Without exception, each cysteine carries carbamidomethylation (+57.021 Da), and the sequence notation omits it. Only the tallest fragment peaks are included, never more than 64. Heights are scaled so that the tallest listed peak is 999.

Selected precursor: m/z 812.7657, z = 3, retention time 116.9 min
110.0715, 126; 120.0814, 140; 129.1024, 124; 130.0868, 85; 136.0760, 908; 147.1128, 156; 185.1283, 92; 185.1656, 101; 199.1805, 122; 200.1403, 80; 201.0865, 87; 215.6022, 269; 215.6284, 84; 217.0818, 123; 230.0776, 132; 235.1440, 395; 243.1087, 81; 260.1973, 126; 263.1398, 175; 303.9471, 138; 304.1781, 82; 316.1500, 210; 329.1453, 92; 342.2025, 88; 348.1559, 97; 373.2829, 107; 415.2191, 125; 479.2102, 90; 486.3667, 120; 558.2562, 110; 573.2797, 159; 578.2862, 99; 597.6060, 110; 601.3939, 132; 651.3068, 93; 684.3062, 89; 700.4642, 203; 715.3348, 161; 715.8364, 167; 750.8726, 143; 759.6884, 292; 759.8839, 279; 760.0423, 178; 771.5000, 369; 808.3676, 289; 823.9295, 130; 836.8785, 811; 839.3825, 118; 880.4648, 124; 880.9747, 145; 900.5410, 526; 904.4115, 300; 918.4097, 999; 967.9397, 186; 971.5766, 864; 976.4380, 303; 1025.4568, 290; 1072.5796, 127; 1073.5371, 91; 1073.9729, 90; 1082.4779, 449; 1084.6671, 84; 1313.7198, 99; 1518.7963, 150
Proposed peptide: YVSEVVIGAPYSVTAELLNHFK - probable
Chemical formula: C114H174N26O33 | Intensity explained: 24% | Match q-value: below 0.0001
Interpreted peaks:
110.0715, 126 [Imm-H]; 120.0814, 140 [Imm-F]; 129.1024, 124 [y1-H2O]; 130.0868, 85 [y1-NH3]; 136.0760, 908 [Imm-Y]; 147.1128, 156 [y1]; 185.1283, 92 [none]; 185.1656, 101 [none]; 199.1805, 122 [none]; 200.1403, 80 [none]; 201.0865, 87 [none]; 215.6022, 269 [none]; 215.6284, 84 [none]; 217.0818, 123 [none]; 230.0776, 132 [none]; 235.1440, 395 [a2]; 243.1087, 81 [none]; 260.1973, 126 [none]; 263.1398, 175 [b2]; 303.9471, 138 [none]; 304.1781, 82 [none]; 316.1500, 210 [VSE internal]; 329.1453, 92 [none]; 342.2025, 88 [none]; 348.1559, 97 [PYS internal]; 373.2829, 107 [none]; 415.2191, 125 [VSEV internal]; 479.2102, 90 [b4]; 486.3667, 120 [none]; 558.2562, 110 [none]; 573.2797, 159 [none]; 578.2862, 99 [b5]; 597.6060, 110 [none]; 601.3939, 132 [none]; 651.3068, 93 [none]; 684.3062, 89 [none]; 700.4642, 203 [none]; 715.3348, 161 [none]; 715.8364, 167 [none]; 750.8726, 143 [none]; 759.6884, 292 [none]; 759.8839, 279 [none]; 760.0423, 178 [none]; 771.5000, 369 [none]; 808.3676, 289 [none]; 823.9295, 130 [y15++]; 836.8785, 811 [none]; 839.3825, 118 [none]; 880.4648, 124 [y16++]; 880.9747, 145 [none]; 900.5410, 526 [none]; 904.4115, 300 [none]; 918.4097, 999 [none]; 967.9397, 186 [none]; 971.5766, 864 [none]; 976.4380, 303 [none]; 1025.4568, 290 [none]; 1072.5796, 127 [y9]; 1073.5371, 91 [none]; 1073.9729, 90 [none]; 1082.4779, 449 [none]; 1084.6671, 84 [none]; 1313.7198, 99 [none]; 1518.7963, 150 [y13]

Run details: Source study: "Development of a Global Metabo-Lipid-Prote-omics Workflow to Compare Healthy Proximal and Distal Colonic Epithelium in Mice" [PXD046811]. Derived from Mus musculus. Sample conditions: genotype: wild type; health: healthy. The peptides come from proteins digested with trypsin. The instrument was Q Exactive HF-X, and the fragmentation method was HCD.